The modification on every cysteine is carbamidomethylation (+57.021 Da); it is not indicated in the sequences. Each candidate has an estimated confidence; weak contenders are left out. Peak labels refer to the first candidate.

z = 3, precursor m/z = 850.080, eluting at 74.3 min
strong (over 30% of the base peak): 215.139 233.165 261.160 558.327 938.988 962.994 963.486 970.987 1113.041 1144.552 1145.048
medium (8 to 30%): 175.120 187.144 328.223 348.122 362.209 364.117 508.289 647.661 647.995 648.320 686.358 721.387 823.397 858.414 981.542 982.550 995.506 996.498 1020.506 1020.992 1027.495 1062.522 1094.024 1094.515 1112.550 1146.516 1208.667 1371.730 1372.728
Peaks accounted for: 175.12 is y1; 508.29 is y4; 962.99 is y16^2+; 1020.51 is y17^2+; 1094.02 is y18^2+; 1144.55 is y19^2+; 261.16 is b2; 362.21 is b3; 1020.99 is b17^2+; 1112.55 is y19-64^2+; 233.17 is a2; 364.12 is internal-TM[+15.9949]D; 1145.05 is y19^2+ M+1
Plausible peptides:
  FITM[+15.9949]DPQAMYTIDRINNGLYR (moderate, 70%)
  FITMDPQAM[+15.9949]YTIDRINNGLYR (very low, 20%)
Same sequence; the site is what is uncertain.
Protein match: Photosystem II 12 kDa extrinsic protein (PSB, D7G9E0)
Protein positions: 138-158
Organism: Ectocarpus siliculosus
Precursor neutral mass: 2547.218 Da

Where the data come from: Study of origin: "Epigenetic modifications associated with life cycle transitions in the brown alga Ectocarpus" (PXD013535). organism=Ectocarpus siliculosus. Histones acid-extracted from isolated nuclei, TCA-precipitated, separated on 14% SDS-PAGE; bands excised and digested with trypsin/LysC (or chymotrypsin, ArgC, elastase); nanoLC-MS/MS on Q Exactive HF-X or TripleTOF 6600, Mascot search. Proteolysis was carried out with trypsin. For these measurements the instrument was Q Exactive HF-X and fragmentation was done by HCD.